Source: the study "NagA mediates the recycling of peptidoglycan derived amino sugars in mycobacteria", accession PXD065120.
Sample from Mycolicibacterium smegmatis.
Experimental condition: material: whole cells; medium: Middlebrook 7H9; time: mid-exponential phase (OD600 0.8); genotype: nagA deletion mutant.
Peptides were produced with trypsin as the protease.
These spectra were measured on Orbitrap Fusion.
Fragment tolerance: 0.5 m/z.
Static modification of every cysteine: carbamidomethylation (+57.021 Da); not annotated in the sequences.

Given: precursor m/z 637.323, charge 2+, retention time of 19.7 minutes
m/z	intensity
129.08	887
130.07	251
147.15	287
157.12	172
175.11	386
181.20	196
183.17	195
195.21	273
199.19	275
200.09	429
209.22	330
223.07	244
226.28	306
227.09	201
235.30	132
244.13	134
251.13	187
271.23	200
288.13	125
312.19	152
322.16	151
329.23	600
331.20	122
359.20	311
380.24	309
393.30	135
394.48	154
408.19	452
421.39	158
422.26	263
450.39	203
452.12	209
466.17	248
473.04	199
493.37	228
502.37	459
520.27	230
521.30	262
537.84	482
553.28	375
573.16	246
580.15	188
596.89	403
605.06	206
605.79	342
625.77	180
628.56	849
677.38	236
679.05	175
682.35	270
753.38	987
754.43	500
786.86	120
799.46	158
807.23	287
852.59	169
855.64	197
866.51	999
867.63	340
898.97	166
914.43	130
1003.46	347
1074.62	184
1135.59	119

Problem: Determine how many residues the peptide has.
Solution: 12 residues.

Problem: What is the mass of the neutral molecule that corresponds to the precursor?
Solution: The neutral mass is 1272.631 Da, from (m/z − 1.00728) × 2.

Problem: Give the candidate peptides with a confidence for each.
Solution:
1) AQAHLAESHPGR - confident

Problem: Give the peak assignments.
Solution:
175.11  y1
329.23  y3
466.17  y4
553.28  y5
682.35  y6
753.38  y7
866.51  y8
1003.46  y9
502.37  y9++
1074.62  y10
537.84  y10++
200.09  b2
271.23  b3
408.19  b4
521.30  b5
157.12  y1-H2O
312.19  y3-NH3
183.17  b2-NH3
380.24  a4
493.37  a5 or y9-H2O++
628.56  p-H2O++
754.43  y7 isotope
867.63  y8 isotope